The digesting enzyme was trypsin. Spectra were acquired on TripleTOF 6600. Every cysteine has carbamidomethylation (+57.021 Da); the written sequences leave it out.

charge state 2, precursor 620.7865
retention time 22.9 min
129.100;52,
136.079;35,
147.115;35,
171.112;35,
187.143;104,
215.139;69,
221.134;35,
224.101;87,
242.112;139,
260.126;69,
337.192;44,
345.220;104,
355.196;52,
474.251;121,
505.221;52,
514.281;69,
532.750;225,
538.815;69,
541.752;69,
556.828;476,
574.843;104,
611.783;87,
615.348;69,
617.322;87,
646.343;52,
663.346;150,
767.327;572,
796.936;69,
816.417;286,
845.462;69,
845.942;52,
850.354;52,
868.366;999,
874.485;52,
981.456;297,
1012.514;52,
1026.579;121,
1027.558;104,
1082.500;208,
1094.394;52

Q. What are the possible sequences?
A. ASTLTFDNDEK
Match probability: 99%

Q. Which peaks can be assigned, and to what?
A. 147.115 y(1)+, 505.221 y(4)+, 767.327 y(6)+, 868.366 y(7)+, 981.456 y(8)+, 1082.500 y(9)+, 541.752 y(9)++, 260.126 b(3)+, 474.251 b(5)+, 850.354 y(7)-H2O+, 532.750 y(9)-H2O++, 242.112 b(3)-H2O+, 355.196 b(4)-H2O+, 611.783 parent-H2O++, 187.143 internal TL-CO, 215.139 internal TL

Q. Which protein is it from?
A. ethanolamine kinase (CEY00_Acc32576, A0A2R6P2K6), residues 185 to 195.

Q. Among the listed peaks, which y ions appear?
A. y1, y4, y6, y7, y8 and y9.